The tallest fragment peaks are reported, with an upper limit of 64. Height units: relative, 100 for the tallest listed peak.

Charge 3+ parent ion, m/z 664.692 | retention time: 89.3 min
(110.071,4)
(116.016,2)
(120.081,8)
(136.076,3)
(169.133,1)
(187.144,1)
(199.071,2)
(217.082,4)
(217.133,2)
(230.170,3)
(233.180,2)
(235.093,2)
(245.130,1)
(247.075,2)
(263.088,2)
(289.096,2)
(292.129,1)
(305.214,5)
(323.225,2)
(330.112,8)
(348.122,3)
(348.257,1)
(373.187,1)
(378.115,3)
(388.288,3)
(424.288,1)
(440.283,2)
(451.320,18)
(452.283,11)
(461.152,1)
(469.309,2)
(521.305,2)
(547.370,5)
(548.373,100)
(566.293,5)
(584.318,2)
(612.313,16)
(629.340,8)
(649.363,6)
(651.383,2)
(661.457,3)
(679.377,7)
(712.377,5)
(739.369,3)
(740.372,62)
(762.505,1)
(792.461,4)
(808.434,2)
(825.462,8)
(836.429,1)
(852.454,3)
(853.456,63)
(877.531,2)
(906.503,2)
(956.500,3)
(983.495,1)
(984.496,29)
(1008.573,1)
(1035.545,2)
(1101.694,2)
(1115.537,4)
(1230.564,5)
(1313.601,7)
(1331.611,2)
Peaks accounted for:
m/z 451.320: y1
m/z 548.373: y2
m/z 661.457: y3
m/z 762.505: y4
m/z 877.531: y5
m/z 1008.573: y6
m/z 452.283: b1
m/z 612.313: b2
m/z 740.372: b3
m/z 853.456: b4
m/z 984.496: b5
m/z 1115.537: b6
m/z 1230.564: b7
m/z 1331.611: b8
m/z 836.429: b4-NH3
m/z 1313.601: b8-H2O
m/z 424.288: a1
m/z 584.318: a2
m/z 712.377: a3
m/z 825.462: a4
m/z 956.500: a5
m/z 199.071: internal DT-H2O
m/z 217.082: internal DT
m/z 235.093: internal MM-CO
m/z 245.130: internal LM
m/z 247.075: internal MD
m/z 263.088: internal MM
m/z 289.096: internal C(cam)Q
m/z 330.112: internal MDT-H2O
m/z 348.122: internal MDT
m/z 373.187: internal QLM
m/z 378.115: internal MMD
m/z 120.081: immonium F
m/z 305.214: cleaved tag
Best hit: (tmtpro)-FC(cam)QLMMDTLPK(tmtpro) (99%)
PTMs: a TMTpro tag on the N-terminus, carbamidomethylation on C2 and a TMTpro tag on K11
Formula: C76[13C]14H148N16[15N]4O23S3
Intensity explained: 82%
Backbone bonds with an ion: 10 of 10
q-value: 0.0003
Source protein: Exocyst complex component 6 (Exoc6, O54923)
Neutral mass: 1991.054 Da

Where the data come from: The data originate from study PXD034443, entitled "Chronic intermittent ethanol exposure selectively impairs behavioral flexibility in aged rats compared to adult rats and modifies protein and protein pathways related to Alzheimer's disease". The sample was obtained from Rattus norvegicus. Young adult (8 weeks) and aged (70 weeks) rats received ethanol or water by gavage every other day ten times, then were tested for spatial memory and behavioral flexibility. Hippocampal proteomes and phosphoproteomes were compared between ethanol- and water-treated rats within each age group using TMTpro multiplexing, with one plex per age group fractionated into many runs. Sample conditions: material: hippocampus; time: aged (70 weeks old at start); tmt mix: ethanol gavage and water gavage rats; fraction: 15. Digestion was done with trypsin. The mass spectrometer used for acquisition was Q Exactive HF.